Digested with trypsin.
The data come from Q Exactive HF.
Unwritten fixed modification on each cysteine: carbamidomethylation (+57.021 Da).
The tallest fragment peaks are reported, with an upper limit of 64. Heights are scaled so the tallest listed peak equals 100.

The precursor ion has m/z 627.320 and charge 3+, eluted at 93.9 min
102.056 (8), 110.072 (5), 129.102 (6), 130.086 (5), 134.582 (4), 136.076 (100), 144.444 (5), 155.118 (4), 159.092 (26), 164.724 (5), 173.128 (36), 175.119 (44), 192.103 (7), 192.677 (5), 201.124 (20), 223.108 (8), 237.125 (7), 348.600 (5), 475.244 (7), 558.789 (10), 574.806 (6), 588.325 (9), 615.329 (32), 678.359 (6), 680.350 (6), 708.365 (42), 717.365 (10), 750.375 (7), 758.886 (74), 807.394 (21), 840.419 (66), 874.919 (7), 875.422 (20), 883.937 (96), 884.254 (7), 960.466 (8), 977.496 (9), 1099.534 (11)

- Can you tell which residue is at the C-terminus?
  It is arginine (R).

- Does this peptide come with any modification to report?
  The answer is no.

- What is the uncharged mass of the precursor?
  1878.938 Da [(m/z − 1.00728) × 3].

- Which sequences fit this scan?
  #1 ISYTGELGWELYHRR (prob. 99%)

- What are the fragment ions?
  102.06: immonium E; 110.07: immonium H; 136.08: immonium Y; 159.09: immonium W; 173.13: a2; 175.12: y1; 201.12: b2; 558.79: y8(2+); 615.33: y9(2+); 708.37: y11(2+); 750.38: y12-NH3(2+); 758.89: y12(2+); 840.42: y13(2+); 875.42: y14-NH3(2+); 883.94: y14(2+)

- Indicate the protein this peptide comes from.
  Dimethylglycine dehydrogenase, mitochondrial (DMGDH, Q9UI17), residues 674 to 688.

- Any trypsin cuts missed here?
  1 (after R14).